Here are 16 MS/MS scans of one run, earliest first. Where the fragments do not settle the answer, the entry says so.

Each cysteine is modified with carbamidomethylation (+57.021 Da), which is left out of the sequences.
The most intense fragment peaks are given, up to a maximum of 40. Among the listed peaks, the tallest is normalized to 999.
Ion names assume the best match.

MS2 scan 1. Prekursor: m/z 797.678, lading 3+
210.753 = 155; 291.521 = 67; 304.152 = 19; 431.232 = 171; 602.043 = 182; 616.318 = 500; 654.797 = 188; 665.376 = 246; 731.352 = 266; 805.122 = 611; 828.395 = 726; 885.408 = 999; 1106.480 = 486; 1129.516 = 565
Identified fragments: 431.232 y_3, 616.318 y_5, 731.352 y_6, 828.395 y_7, 885.408 y_8
Best hit: NFDRTDAEGGAEGGEGPDGQQQR
Certainty: tentative
Next best: none close

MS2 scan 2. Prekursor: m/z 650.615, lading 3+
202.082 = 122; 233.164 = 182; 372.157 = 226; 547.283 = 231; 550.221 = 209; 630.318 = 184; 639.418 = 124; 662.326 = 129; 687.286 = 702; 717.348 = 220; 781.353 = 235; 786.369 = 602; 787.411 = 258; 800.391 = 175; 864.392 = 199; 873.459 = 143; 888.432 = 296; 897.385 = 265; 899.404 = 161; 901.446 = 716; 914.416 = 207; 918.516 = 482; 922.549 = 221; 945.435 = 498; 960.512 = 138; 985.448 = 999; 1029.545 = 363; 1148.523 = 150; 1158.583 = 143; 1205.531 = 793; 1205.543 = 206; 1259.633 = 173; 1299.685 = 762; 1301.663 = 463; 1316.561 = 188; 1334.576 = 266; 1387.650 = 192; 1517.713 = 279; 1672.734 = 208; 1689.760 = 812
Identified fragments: 550.221 y_4, 687.286 y_5, 914.416 y_7, 985.448 y_8, 1148.523 y_9, 1205.531 y_10, 1334.576 y_11, 202.082 b_2, 897.385 y_7-17, 1316.561 y_11-18
Best hit: NSDLDAEGYAQVHNECK
Certainty: firm
Next best: none close
PTMs: only the fixed ones; Calculated monoisotopic mass: 1948.8221 Da; Share of listed intensity explained: 30%; Bonds covered: 8 of 16; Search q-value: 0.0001; Taxon: Chlamydomonas reinhardtii

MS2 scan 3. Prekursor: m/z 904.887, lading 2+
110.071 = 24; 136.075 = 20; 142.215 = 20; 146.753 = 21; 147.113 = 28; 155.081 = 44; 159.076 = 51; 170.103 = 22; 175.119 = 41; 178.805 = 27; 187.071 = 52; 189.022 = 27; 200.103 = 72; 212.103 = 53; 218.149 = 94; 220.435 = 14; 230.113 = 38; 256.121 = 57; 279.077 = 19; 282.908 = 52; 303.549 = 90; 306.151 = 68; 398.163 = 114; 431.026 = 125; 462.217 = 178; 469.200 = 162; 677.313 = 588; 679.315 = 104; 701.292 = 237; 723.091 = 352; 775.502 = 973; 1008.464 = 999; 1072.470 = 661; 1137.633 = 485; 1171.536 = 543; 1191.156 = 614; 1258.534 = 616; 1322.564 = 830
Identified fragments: 147.113 y_1, 218.149 y_2, 462.217 y_4, 677.313 y_6, 1072.470 y_9, 1322.564 y_11, 200.103 b_3, 1008.464 y_9-64, 1171.536 y_10-64, 469.200 b_6-18, 212.103 internal-GAT-18, 230.113 internal-GAT, 136.075 Y immonium
Best hit: AGATGESYTFM(ox)SQEDAK
Certainty: good
Next best: none close
PTMs: oxidation on M11; Calculated monoisotopic mass: 1807.7571 Da; Share of listed intensity explained: 50%; Bonds covered: 7 of 16; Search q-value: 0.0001; Taxon: Chlamydomonas reinhardtii

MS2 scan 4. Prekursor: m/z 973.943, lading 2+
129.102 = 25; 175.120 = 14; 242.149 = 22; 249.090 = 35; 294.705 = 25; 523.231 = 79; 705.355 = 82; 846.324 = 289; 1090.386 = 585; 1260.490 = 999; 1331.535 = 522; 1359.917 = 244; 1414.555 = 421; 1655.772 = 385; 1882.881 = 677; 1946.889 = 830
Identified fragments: 175.120 y_1, 523.231 y_4, 846.324 y_6, 1090.386 y_8, 1260.490 y_10, 1331.535 y_11, 1946.889 precursor, 242.149 internal-LQ
Best hit: KVLQM(ox)AGIEDCYTCSR
Certainty: good
Next best: none close
PTMs: oxidation on M5; Calculated monoisotopic mass: 1945.8696 Da; Share of listed intensity explained: 64%; Bonds covered: 6 of 15; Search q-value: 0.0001; Taxon: Chlamydomonas reinhardtii

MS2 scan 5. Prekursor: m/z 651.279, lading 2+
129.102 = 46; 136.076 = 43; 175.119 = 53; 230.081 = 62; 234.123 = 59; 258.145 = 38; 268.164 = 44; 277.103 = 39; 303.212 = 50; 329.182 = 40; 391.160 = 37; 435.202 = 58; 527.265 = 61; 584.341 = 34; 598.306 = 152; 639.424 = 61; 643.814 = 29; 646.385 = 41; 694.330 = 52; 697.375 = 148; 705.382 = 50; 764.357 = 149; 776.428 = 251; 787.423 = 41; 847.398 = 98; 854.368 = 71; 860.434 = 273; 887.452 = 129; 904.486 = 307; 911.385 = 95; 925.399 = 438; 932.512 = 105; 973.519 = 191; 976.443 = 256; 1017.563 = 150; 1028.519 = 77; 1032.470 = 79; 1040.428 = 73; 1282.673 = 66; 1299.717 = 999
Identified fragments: 435.202 y_4, 764.357 y_7, 911.385 y_8, 1040.428 y_9, 391.160 b_3, 129.102 y_1-18, 847.398 y_8-64, 234.123 a_2
Best hit: NFEM(ox)LSEGCAK
Certainty: good
Next best: none close
PTMs: oxidation on M4; Calculated monoisotopic mass: 1300.5428 Da; Share of listed intensity explained: 12%; Bonds covered: 4 of 10; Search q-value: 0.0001; Taxon: Chlamydomonas reinhardtii
Probably co-isolated: SVAALYVAHSAGR (2+), giving 175.119 y_1, 258.145 b_3, 329.182 b_4, 527.265 y_5, 598.306 y_6, 697.375 y_7, 860.434 y_8, 973.519 y_9

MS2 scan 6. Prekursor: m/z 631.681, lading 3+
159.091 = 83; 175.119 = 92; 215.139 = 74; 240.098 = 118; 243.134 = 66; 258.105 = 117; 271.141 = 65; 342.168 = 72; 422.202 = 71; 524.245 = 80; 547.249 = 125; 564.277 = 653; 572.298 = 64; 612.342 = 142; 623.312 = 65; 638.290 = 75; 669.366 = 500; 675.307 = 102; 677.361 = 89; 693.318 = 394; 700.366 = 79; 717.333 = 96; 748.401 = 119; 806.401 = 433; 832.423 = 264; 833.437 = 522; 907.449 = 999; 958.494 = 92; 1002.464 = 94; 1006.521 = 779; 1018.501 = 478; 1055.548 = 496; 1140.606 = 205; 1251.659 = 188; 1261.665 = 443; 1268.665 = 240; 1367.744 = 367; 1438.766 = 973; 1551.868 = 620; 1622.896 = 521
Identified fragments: 175.119 y_1, 958.494 y_9, 1055.548 y_10, 1268.665 y_12, 1367.744 y_13, 1438.766 y_14, 1551.868 y_15, 1622.896 y_16, 271.141 b_3, 1251.659 y_12-17
Best hit: AAQALAVGRPLQGEEAGVR
Certainty: good
Next best: none close
PTMs: none; Calculated monoisotopic mass: 1892.0228 Da; Share of listed intensity explained: 33%; Bonds covered: 8 of 18; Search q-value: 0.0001; Taxon: Chlamydomonas reinhardtii

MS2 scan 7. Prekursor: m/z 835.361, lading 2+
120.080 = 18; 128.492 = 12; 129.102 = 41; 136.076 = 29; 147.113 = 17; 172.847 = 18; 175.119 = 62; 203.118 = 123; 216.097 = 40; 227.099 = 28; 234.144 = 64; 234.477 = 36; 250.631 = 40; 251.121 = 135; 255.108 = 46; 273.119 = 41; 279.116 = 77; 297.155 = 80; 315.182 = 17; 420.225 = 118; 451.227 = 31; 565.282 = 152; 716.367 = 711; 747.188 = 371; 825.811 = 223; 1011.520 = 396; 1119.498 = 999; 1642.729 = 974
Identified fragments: 147.113 y_1, 234.144 y_2, 420.225 y_3, 716.367 y_6, 1119.498 y_10, 279.116 b_2, 129.102 y_1-18, 251.121 a_2, 216.097 internal-NT, 255.108 internal-GNT-18, 273.119 internal-GNT, 297.155 internal-PQA, 120.080 F immonium
Best hit: FMGNTGGCEPQAWSK
Certainty: good
Next best: none close
PTMs: only the fixed ones; Calculated monoisotopic mass: 1668.7025 Da; Share of listed intensity explained: 49%; Bonds covered: 6 of 14; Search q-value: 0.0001; Taxon: Chlamydomonas reinhardtii

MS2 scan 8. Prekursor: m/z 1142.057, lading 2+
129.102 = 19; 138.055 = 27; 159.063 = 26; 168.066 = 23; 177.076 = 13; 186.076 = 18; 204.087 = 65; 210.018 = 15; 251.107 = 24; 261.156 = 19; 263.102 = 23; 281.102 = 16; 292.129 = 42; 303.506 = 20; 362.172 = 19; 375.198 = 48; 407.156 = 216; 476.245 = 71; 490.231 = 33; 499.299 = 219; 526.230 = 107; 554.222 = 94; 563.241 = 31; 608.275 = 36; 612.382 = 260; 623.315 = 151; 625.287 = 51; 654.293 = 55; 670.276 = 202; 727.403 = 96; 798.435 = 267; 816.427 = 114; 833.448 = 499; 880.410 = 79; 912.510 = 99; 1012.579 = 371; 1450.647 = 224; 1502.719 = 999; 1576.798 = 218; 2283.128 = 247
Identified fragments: 261.156 y_2, 375.198 y_3, 476.245 y_4, 623.315 y_5, 833.448 y_7, 1502.719 y_14, 292.129 b_2, 407.156 b_3, 554.222 b_4, 1450.647 b_13, 129.102 y_1-18, 816.427 y_7-17, 526.230 a_4, 263.102 internal-DF, 362.172 internal-DFV, 490.231 internal-QDFV
Best hit: YQDFVKPGSANQDPIFTNNK
Certainty: good
Next best: none close
PTMs: none; Calculated monoisotopic mass: 2282.0968 Da; Share of listed intensity explained: 52%; Bonds covered: 9 of 19; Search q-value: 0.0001

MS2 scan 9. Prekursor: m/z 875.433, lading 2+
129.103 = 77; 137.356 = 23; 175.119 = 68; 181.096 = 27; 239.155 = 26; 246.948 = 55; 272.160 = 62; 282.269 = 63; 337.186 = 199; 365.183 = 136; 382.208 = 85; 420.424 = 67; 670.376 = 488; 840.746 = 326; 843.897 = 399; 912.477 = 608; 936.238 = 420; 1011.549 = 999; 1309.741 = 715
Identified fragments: 175.119 y_1, 670.376 y_6, 912.477 y_8, 1011.549 y_9, 365.183 b_4, 181.096 a_2, 337.186 a_4, 272.160 internal-ASI
Best hit: (pyro)-QPGVCDVVLEHASISR
Certainty: good
Next best: none close
PTMs: cyclisation to pyroglutamate on the N-terminus; Calculated monoisotopic mass: 1748.8516 Da; Share of listed intensity explained: 53%; Bonds covered: 5 of 15; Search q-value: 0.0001; Taxon: Chlamydomonas reinhardtii

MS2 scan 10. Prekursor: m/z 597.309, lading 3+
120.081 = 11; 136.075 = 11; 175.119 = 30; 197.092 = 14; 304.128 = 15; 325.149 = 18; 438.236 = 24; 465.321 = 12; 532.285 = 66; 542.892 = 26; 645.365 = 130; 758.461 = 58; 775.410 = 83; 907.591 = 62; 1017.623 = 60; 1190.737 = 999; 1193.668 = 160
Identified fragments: 175.119 y_1, 532.285 y_4, 645.365 y_5, 758.461 y_6
Best hit: TASPTSAVDAMLLQQTR
Certainty: good
Next best: none close
PTMs: none; Calculated monoisotopic mass: 1788.9040 Da; Share of listed intensity explained: 16%; Bonds covered: 4 of 16; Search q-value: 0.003; Taxon: Chlamydomonas reinhardtii

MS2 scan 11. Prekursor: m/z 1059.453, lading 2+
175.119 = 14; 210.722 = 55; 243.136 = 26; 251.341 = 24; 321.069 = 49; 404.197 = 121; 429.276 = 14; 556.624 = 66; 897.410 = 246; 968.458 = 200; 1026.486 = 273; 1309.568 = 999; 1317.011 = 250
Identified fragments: 897.410 y_8, 968.458 y_9, 1309.568 y_12, 243.136 b_2, 321.069 internal-CC
Best hit: ELVCCFPEDAGLDSACFK
Certainty: tentative
Next best: none close

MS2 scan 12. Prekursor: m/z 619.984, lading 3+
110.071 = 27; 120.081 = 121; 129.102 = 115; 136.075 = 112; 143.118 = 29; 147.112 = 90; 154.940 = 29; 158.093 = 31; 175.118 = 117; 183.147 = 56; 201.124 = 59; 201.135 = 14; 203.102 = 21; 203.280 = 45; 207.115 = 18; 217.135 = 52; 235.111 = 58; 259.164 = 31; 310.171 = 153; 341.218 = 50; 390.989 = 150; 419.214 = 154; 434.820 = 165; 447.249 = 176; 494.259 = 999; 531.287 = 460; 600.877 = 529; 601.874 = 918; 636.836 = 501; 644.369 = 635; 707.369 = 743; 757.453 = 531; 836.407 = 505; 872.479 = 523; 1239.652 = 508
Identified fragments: 175.118 y_1, 531.287 y_4, 644.369 y_5, 757.453 y_6, 872.479 y_7, 158.093 y_1-17, 183.147 a_2, 341.218 internal-ILN
Best hit: LPERDDM(ox)LDILNELR
Certainty: good
Next best: none close
PTMs: oxidation on M7; Calculated monoisotopic mass: 1856.9302 Da; Share of listed intensity explained: 28%; Bonds covered: 5 of 14; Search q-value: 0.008; Taxon: Chlamydomonas reinhardtii

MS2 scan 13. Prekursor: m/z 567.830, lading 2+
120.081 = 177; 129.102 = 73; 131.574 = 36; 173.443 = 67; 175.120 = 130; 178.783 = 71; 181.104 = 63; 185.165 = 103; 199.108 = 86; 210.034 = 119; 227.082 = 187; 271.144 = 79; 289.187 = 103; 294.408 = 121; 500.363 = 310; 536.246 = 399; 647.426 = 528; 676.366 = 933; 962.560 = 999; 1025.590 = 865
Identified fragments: 175.120 y_1, 500.363 y_4, 647.426 y_5, 962.560 y_8, 120.081 F immonium
Best hit: TATDVFVLLR
Certainty: good
Next best: none close
PTMs: none; Calculated monoisotopic mass: 1133.6445 Da; Share of listed intensity explained: 39%; Bonds covered: 4 of 9; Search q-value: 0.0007; Taxon: Chlamydomonas reinhardtii

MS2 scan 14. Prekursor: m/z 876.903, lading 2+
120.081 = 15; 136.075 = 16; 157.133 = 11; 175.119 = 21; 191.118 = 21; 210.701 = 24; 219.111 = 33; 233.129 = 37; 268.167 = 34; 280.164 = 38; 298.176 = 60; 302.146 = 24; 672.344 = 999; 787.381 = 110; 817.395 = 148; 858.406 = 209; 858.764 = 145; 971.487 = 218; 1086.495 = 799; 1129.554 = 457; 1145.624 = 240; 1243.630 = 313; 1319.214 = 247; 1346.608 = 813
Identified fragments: 175.119 y_1, 817.395 y_6, 1086.495 y_9, 1346.608 y_11, 219.111 b_2, 302.146 b_3-18, 191.118 a_2, 120.081 F immonium, 136.075 Y immonium
Best hit: AFTSPYPGDYANFFR
Certainty: good
Next best: none close
PTMs: none; Calculated monoisotopic mass: 1751.7944 Da; Share of listed intensity explained: 38%; Bonds covered: 5 of 14; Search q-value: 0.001; Taxon: Chlamydomonas reinhardtii

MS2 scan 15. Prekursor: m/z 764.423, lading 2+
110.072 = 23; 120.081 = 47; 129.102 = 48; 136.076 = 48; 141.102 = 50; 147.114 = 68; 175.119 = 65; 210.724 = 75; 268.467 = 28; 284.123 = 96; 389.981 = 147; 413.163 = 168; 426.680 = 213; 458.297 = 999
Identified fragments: 147.114 y_1, 458.297 y_4, 284.123 b_3, 413.163 b_4, 129.102 y_1-18, 141.102 a_2, 120.081 F immonium
Best hit: APDELGNIFLPTIK
Certainty: good
Next best: none close
PTMs: none; Calculated monoisotopic mass: 1526.8344 Da; Share of listed intensity explained: 71%; Bonds covered: 4 of 13; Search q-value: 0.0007; Taxon: Chlamydomonas reinhardtii

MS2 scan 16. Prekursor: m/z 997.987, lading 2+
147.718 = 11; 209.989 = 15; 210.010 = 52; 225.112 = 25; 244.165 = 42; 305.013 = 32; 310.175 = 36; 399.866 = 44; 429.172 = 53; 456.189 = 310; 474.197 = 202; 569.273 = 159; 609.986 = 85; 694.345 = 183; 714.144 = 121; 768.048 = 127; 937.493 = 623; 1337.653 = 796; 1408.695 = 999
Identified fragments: 310.175 y_2, 1337.653 y_12, 1408.695 y_13, 474.197 b_4, 456.189 b_4-18, 569.273 b_5-18
Best hit: (pyro)-QFNTIAGLMEGTARPDYK
Certainty: tentative
Next best: none close

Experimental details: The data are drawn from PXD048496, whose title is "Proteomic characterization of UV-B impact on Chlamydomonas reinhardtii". Organism(s): Chlamydomonas reinhardtii. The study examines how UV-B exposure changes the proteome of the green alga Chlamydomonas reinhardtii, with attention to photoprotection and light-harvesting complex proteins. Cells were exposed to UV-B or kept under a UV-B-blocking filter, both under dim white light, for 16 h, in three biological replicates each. Recorded for this sample: material: cells, membrane-enriched pellet; treatment: control (UV-B blocked); time: 16 h; medium: High Salt Medium. The peptides come from proteins digested with trypsin. Instrument for these spectra: Q Exactive HF.